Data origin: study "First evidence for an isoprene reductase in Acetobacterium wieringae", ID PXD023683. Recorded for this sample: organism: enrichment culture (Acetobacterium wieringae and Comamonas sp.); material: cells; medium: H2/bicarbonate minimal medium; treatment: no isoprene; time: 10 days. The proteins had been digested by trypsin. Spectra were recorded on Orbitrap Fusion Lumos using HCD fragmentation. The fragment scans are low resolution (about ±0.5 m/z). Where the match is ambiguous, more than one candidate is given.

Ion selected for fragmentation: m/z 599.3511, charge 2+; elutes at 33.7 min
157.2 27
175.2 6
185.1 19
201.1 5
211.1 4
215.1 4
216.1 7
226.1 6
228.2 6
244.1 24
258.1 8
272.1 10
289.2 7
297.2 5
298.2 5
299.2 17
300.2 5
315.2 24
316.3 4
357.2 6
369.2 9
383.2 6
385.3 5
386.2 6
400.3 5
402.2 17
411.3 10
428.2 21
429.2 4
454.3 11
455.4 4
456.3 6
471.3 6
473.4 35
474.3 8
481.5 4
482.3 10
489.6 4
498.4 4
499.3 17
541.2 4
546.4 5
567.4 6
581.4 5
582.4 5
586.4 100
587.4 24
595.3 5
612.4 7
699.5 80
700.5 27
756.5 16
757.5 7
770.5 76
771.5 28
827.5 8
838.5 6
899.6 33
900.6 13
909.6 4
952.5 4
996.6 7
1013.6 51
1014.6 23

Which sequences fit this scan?
  ALNEAIIAINR [99%]

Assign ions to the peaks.
586.4 -> y5, 699.5 -> y6, 770.5 -> y7, 1013.6 -> y9, 473.4 -> y4, 899.6 -> y8, 771.5 -> y7 M+1, 157.2 -> a2 or y1-H2O, 700.5 -> y6 M+1, 587.4 -> y5 M+1, 1014.6 -> y9 M+1, 428.2 -> b4, 185.1 -> b2, 299.2 -> b3, 499.3 -> b5, 402.2 -> y3, 900.6 -> y8 M+1, 482.3 -> b5-NH3, 272.1 -> y2-NH3, 411.3 -> b4-NH3, 474.3 -> y4 M+1, 289.2 -> y2, 996.6 -> y9-NH3, 612.4 -> b6, 471.3 -> a5, 456.3 -> y4-NH3, 175.2 -> y1, 385.3 -> y3-NH3, 400.3 -> a4, 595.3 -> b6-NH3, 909.6 -> b9, 429.2 -> b4 M+1

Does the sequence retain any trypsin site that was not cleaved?
There are none.

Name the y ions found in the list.
y1, y2, y3, y4, y5, y6, y7, y8 and y9.

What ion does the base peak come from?
mz=586.4; ion=y5; description=the last 5 residues (IAINR), charge 1+

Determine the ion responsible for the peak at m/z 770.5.
m/z 770.5 is assigned as y7, that is, the last 7 residues (AIIAINR), charge 1+.